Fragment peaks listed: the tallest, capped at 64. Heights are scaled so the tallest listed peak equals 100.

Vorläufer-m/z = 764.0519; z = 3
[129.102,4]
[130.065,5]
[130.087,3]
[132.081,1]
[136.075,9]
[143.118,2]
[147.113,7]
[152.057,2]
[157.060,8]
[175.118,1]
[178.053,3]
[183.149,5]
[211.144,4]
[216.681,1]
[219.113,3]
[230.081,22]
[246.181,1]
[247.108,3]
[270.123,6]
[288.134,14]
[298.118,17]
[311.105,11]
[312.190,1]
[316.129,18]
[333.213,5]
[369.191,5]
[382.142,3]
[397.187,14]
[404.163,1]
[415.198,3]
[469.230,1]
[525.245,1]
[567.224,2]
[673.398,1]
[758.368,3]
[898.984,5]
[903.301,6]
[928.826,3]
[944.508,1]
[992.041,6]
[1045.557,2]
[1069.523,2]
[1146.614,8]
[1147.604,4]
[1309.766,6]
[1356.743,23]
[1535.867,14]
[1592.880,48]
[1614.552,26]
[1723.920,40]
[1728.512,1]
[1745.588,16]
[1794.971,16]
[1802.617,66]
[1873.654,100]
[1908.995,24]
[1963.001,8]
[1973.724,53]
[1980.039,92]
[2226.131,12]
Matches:
1. YM[Oxidation]ANAMGPEGVRVNAISAGPIR, 0.90
Chemical formula: C97H160N30O30S2
Error: -0.8 ppm
Protein match: Enoyl-[acyl-carrier-protein] reductase [NADH] FabI (fabI, P0AEK5)
Location: 172-193
Species: Escherichia coli
Precursor neutral mass: 2289.134 Da
Order not shown by the fragments: Y1-M2, P8-E9, G10-I21
Peak annotations:
175.118,y1
1309.766,y13
1535.867,y15
1592.880,y16
1723.920,y17
1794.971,y18
1908.995,y19
1980.039,y20
311.105,b2
382.142,b3
567.224,b5
1963.001,y20-NH3
247.108,b2-CH4SO
758.368,p-NH3(3+)
136.075,imm Y

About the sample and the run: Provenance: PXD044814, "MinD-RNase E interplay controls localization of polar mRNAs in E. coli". Source species: Escherichia coli. The study asks which proteins localize E. coli mRNAs to the cell poles. Polar transcripts tagged with MS2 binding sites, or an untagged binding-site control, were expressed in a minicell-producing strain. Proteins bound to MS2-GFP were pulled down from purified minicells with anti-GFP and identified by LC-MS/MS. The sample: strain: chi1488 (minicell-producing); material: minicells (cell poles); extract: anti-GFP pull-down of MS2-GFP-bound RNA, on-bead tryptic digest. Digestion was done with trypsin. Spectra from Q Exactive Plus. Multiply charged fragments may be listed at their singly charged m/z, since the data were charge-deconvoluted.